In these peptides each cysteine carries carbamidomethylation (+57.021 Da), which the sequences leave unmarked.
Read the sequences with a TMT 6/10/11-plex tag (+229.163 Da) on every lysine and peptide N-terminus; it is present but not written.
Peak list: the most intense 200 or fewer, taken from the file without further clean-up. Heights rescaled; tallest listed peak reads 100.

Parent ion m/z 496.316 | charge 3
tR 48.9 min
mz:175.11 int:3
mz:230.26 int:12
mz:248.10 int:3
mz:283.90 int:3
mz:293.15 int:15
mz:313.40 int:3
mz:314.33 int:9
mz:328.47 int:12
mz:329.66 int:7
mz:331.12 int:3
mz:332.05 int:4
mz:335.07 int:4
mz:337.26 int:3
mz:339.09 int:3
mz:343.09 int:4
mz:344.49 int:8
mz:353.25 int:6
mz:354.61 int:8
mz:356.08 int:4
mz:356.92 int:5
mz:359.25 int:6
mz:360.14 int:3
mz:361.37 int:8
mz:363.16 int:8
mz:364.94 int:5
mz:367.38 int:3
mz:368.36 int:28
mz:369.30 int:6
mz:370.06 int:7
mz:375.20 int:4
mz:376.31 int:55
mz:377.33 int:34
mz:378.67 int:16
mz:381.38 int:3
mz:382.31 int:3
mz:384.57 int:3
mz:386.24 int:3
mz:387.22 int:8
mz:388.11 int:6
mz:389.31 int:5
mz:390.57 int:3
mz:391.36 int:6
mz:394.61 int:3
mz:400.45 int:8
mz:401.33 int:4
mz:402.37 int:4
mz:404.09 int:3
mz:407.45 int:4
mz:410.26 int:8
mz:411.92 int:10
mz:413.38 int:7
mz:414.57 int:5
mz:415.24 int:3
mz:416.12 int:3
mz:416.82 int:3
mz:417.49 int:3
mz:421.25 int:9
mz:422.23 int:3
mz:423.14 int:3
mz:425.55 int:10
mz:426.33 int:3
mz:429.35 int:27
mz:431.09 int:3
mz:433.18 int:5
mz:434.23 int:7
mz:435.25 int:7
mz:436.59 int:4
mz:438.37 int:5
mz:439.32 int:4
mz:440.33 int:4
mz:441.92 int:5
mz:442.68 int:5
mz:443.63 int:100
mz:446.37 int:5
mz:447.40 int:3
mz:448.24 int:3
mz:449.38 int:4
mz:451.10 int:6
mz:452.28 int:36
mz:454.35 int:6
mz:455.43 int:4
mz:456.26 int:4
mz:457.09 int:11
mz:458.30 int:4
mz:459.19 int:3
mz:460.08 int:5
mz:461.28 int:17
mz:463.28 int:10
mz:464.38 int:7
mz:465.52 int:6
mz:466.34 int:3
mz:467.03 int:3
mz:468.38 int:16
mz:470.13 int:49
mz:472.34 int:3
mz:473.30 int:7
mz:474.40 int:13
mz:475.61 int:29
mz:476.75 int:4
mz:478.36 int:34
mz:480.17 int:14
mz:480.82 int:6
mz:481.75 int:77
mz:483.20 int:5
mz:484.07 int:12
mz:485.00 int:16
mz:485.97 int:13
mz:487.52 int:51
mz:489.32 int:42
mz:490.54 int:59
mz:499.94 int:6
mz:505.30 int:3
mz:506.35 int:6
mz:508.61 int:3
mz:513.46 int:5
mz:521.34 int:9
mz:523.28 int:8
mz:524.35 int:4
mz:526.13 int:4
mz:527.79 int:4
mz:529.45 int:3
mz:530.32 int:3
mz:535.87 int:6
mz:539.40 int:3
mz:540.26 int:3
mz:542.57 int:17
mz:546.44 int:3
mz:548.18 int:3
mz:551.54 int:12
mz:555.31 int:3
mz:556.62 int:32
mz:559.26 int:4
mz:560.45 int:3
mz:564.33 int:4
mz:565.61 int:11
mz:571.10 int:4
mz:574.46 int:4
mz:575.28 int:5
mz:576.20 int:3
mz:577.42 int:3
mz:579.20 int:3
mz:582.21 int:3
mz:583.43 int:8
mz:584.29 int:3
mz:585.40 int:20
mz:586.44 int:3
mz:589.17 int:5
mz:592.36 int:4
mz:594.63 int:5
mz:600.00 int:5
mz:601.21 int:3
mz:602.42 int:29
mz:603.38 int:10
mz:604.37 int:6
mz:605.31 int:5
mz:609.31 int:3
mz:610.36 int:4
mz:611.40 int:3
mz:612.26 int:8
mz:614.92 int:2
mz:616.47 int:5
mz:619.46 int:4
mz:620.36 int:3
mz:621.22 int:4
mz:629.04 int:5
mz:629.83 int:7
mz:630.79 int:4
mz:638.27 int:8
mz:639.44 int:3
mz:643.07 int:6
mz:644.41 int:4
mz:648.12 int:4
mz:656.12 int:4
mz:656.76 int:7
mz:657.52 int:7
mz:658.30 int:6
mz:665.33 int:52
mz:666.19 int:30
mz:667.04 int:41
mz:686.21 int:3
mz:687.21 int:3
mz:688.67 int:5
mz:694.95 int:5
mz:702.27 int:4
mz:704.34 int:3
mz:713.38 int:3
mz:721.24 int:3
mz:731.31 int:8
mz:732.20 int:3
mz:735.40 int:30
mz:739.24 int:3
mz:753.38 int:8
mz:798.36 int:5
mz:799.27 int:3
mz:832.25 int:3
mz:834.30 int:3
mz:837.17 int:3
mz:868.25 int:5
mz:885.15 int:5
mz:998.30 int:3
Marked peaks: 328.47 = b4++ | 376.31 = y1 | 378.67 = b5++ | 386.24 = b1 | 443.63 = b6++ | 452.28 = y6++ | 489.32 = y2 | 490.54 = precursor-H2O+++ | 551.54 = y8++ | 556.62 = b8++ | 585.40 = y3-NH3 | 586.44 = y3-NH3 13C | 602.42 = y3 | 603.38 = y3 13C | 731.31 = y4 | 732.20 = y4 13C
Rank 1: RPTATELLK, 99%
PTMs: only the fixed ones
Formula: C61[13C]8H121N15[15N]2O18
Bond coverage: 7 of 8
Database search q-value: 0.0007
Protein match: eIF-2-alpha kinase GCN2 (EIF2AK4, Q9P2K8)
Neutral mass: 1485.926 Da

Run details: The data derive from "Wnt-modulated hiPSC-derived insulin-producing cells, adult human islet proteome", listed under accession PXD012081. Sampled organism(s): Homo sapiens. Experimental condition: run type: fraction series; material: hiPSC-derived pancreatic endocrine cells and adult pancreatic islets (mixed in TMT pool); extract: basic pH reversed-phase peptide fraction. Proteins were subjected to digestion with trypsin. Fragmentation by CID; spectra measured on Orbitrap Fusion. Low-resolution MS/MS; allow 0.5 m/z on fragment masses.